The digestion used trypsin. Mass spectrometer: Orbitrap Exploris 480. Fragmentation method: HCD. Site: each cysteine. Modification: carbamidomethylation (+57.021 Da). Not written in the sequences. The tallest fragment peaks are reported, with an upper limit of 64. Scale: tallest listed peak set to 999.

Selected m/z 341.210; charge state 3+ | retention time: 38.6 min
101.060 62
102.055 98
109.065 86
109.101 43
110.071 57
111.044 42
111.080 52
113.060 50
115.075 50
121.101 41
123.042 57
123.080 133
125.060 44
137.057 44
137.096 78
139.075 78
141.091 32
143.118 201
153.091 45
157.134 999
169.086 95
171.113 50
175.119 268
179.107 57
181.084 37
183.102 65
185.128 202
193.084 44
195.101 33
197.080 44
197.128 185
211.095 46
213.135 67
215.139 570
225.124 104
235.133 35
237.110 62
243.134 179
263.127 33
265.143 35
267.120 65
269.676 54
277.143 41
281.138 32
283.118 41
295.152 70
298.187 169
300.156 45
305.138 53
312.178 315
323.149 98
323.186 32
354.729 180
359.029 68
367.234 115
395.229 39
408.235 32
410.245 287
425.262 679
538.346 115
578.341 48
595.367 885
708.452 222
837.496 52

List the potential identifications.
ALELGILHR
Confidence in the match: 0.99
Alternatives: none close

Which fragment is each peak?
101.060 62 none
102.055 98 imm E
109.065 86 none
109.101 43 none
110.071 57 imm H
111.044 42 none
111.080 52 none
113.060 50 none
115.075 50 none
121.101 41 none
123.042 57 none
123.080 133 none
125.060 44 none
137.057 44 none
137.096 78 none
139.075 78 none
141.091 32 none
143.118 201 int(LG-CO)
153.091 45 none
157.134 999 a2
169.086 95 none
171.113 50 int(LG)
175.119 268 y1
179.107 57 none
181.084 37 none
183.102 65 none
185.128 202 b2
193.084 44 none
195.101 33 none
197.080 44 none
197.128 185 none
211.095 46 none
213.135 67 y3++
215.139 570 int(LE-CO)
225.124 104 int(LE-H2O)
235.133 35 none
237.110 62 none
243.134 179 int(LE)
263.127 33 none
265.143 35 none
267.120 65 none
269.676 54 y4++
277.143 41 none
281.138 32 none
283.118 41 none
295.152 70 y2-NH3
298.187 169 y5++
300.156 45 int(ELG)
305.138 53 none
312.178 315 y2
323.149 98 none
323.186 32 none
354.729 180 y6++
359.029 68 none
367.234 115 none
395.229 39 none
408.235 32 y3-NH3
410.245 287 y7-H2O++
425.262 679 y3
538.346 115 y4
578.341 48 y5-NH3
595.367 885 y5
708.452 222 y6
837.496 52 y7

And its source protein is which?
Enoyl-CoA hydratase (ScoT_20070, A0AA37BVR9, Streptomyces albidoflavus), residues 179 to 187 (not unique: other genes encoding it, 3).

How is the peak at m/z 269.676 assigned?
The identity of the m/z 269.676 peak is y4++: the last 4 residues (ILHR), charge 2+.

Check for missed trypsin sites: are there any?
None were missed.

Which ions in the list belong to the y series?
y1, y2, y3, y4, y5, y6 and y7.